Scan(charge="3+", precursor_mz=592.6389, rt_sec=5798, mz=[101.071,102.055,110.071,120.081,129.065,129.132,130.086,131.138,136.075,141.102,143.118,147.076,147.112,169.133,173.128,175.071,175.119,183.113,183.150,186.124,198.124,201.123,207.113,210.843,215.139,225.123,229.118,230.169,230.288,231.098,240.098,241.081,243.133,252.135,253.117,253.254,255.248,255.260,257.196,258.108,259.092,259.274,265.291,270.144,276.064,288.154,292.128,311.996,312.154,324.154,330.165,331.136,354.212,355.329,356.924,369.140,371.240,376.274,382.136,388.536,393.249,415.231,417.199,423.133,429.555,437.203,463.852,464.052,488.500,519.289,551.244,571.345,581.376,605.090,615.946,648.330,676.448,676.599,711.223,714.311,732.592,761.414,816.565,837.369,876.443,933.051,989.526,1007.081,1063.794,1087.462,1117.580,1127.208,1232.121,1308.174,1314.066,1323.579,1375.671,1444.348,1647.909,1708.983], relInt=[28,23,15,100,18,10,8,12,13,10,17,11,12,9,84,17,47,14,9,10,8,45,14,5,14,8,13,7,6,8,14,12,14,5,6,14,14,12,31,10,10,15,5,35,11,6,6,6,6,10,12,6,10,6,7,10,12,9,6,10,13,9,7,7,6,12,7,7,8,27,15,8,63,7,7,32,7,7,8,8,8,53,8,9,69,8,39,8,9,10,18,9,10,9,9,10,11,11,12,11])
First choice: ISSLEEQLDIESKER
Est. probability: 99%
Theoretical neutral mass: 1774.8949 Da | Mass error: -0.0 ppm | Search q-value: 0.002 | Source protein: Myosin heavy chain (MGAL_10B062845, A0A8B6EPW8) | Protein positions: 1348-1362 | Residues whose order the peaks leave open: I1-S2, S12-E14
Peaks accounted for:
immonium Q	101.071
immonium E	102.055
a2	173.128
y1	175.119
b2-H2O	183.113
b2	201.123
b3-H2O	270.144
b3	288.154
internal-SLE-H2O	312.154
internal-SLE	330.165
y3-NH3	415.231
internal-SSLE	417.199
y4	519.289
y5	648.330
y6	761.414
y7	876.443
y8	989.526
y9	1117.580
y11	1375.671

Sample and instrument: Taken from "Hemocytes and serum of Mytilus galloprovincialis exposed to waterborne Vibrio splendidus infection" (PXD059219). Biological source: Mytilus galloprovincialis. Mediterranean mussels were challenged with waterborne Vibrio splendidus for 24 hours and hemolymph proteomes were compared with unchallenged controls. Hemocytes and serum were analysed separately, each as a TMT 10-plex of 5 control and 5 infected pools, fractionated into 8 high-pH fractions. Sample details: run type: fraction series; material: hemocytes; tmt mix: 5 control and 5 Vibrio splendidus infected pools; fraction: high pH fraction 1. Digestion of the proteins employed trypsin. The spectra were recorded on LTQ Orbitrap Elite.